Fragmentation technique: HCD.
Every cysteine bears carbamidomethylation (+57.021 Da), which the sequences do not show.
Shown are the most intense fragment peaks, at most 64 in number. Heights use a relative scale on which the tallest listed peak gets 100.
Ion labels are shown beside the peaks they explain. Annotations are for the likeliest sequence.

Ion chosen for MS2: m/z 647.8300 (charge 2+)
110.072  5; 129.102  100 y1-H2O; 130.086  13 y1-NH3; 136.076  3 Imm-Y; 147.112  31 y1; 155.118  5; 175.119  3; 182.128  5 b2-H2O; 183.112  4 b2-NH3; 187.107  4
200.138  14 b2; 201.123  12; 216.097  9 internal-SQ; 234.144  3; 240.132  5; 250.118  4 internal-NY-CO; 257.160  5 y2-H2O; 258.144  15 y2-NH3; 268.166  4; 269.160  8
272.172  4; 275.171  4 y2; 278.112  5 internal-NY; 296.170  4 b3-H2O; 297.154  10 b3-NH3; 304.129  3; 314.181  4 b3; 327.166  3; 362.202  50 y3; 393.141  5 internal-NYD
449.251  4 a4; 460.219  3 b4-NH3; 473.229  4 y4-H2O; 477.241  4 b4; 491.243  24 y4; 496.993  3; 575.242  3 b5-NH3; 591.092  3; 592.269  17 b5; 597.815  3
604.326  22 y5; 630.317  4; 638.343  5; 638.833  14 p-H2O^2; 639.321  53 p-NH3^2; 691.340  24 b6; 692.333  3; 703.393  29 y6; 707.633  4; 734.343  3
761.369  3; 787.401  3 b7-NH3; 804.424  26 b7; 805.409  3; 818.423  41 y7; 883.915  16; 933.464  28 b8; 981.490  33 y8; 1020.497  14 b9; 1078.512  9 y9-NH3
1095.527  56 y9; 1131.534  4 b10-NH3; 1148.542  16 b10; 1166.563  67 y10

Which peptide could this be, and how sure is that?
KANYDVLESQK (90%)